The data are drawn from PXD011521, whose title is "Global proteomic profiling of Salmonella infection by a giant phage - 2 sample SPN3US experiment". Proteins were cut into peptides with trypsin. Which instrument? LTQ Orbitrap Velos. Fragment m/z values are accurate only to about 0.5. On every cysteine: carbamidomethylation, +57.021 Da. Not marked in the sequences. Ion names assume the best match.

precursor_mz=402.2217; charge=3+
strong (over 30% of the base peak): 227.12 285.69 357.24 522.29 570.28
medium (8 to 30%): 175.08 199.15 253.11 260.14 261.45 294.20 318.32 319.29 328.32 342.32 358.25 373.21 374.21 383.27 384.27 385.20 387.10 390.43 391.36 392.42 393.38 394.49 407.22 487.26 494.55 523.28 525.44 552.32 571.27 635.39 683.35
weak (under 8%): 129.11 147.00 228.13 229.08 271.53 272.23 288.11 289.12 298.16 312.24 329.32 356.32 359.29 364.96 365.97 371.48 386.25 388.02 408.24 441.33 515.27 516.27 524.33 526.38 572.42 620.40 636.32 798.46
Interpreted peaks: y1-H2O at 129.11; y2 at 260.14; b4^2 at 285.69; b2-H2O at 294.20; b2 at 312.24; y5^2 at 318.32; b5^2 at 342.32; y3 at 407.22; y3 isotope at 408.24; b3 at 441.33; y4 at 522.29; y4 isotope at 523.28; y8^2 at 525.44; b4-H2O at 552.32; b4 at 570.28; b4 isotope at 571.27; y5 at 635.39; y5 isotope at 636.32; b5 at 683.35; b6 at 798.46
Match: (+42.01)-LREELDFLK (85%) or anything else (15%)
Mods: acetylation on the N-terminus
Mass error: -5.5 ppm
Intensity explained: 46%
Cleavages seen: 7 of 8
Residues the ladder does not order: L8-K9